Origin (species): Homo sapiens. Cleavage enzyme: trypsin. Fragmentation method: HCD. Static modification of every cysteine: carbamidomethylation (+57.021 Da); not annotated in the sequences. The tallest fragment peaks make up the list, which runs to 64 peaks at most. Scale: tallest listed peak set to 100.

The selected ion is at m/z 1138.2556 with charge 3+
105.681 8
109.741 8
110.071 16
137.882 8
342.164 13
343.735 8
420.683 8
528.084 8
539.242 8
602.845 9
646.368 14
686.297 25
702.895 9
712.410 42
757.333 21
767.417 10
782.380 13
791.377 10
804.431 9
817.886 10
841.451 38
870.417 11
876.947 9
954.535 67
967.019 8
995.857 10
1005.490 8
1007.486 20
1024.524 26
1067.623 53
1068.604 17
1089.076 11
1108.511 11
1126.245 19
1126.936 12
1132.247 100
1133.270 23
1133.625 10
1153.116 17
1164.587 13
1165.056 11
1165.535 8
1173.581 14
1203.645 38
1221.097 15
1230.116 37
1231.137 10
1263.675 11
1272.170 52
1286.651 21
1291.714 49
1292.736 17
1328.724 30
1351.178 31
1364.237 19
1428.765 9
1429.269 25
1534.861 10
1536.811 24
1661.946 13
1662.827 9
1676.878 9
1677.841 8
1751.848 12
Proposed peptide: [Acetyl]-EGISQEALHTQMLTAVQEISHLIEPLANAAR (near certain)
Mods: acetylation on the N-terminus | Theoretical neutral mass: 3411.7457 Da | Protein match: Talin-1 (TLN1, Q9Y490) | Observed mass: 3411.745 Da
What each peak is: 712.410 -> y7 | 841.451 -> y8 | 954.535 -> y9 | 1067.623 -> y10 | 602.845 -> y11^2 | 1291.714 -> y12 | 646.368 -> y12^2 | 702.895 -> y13^2 | 767.417 -> y14^2 | 967.019 -> y18^2 | 1089.076 -> y20^2 | 1153.116 -> y21^2 | 1203.645 -> y22^2 | 1272.170 -> y23^2 | 1328.724 -> y24^2 | 1364.237 -> y25^2 | 1428.765 -> y26^2 | 342.164 -> b3 | 686.297 -> b6 | 757.333 -> b7 | 870.417 -> b8 | 1007.486 -> b9 | 1108.511 -> b10 | 791.377 -> b14^2 | 1751.848 -> b16 | 1173.581 -> b21^2 | 1230.116 -> b22^2 | 1286.651 -> b23^2 | 1351.178 -> b24^2 | 1263.675 -> y23-NH3^2 | 539.242 -> b5-H2O | 782.380 -> b14-H2O^2 | 817.886 -> b15-H2O^2 | 1164.587 -> b21-H2O^2 | 1165.056 -> b21-NH3^2 | 1221.097 -> b22-H2O^2 | 1132.247 -> precursor-H2O^3 | 110.071 -> H immonium | 1429.269 -> y26^2 iso1